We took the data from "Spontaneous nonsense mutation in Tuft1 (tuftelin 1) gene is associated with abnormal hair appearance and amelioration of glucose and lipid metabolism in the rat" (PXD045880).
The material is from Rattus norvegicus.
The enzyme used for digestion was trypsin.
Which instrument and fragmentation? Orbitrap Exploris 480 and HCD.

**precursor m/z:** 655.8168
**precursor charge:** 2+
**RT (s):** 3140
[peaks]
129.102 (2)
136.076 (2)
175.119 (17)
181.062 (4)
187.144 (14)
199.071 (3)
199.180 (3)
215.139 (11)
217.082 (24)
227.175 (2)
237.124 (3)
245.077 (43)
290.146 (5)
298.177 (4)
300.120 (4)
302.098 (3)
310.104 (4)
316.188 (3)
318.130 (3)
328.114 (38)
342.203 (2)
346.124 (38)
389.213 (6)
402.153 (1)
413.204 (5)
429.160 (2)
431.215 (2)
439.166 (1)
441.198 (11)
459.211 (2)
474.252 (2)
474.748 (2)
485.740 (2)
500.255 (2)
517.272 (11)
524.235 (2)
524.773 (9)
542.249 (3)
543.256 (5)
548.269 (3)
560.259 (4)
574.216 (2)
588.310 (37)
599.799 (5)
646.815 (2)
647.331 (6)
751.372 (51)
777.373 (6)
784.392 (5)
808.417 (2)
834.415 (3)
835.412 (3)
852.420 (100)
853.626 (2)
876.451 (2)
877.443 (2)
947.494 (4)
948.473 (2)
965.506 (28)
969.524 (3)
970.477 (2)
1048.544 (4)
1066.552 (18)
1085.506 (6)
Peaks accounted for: 136.076 -> Imm-Y, 175.119 -> y1, 187.144 -> internal TL-CO, 215.139 -> internal TL, 217.082 -> a2, 245.077 -> b2, 290.146 -> y2, 298.177 -> internal TLT-H2O, 316.188 -> internal TLT, 318.130 -> a3, 328.114 -> b3-H2O, 346.124 -> b3, 389.213 -> y3, 431.215 -> a4, 441.198 -> b4-H2O, 459.211 -> b4, 474.252 -> y8-H2O 2+, 474.748 -> y8-NH3 2+, 517.272 -> y4, 524.773 -> y9-H2O 2+, 542.249 -> b5-H2O, 560.259 -> b5, 588.310 -> y5, 646.815 -> precursor-H2O 2+, 751.372 -> y6, 834.415 -> y7-H2O, 852.420 -> y7, 947.494 -> y8-H2O, 948.473 -> y8-NH3, 965.506 -> y8, 1048.544 -> y9-H2O, 1066.552 -> y9
Matches: {"DETLTYAQVDR": "99%"}
PTMs: none
Precursor mass error: +3.1 ppm
Backbone bonds with an ion: 9 of 10
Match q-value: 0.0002
From protein: Long-chain fatty acid transport protein 2 (Slc27a2, P97524)
Protein positions: 76-86
Protein's organism: Rattus norvegicus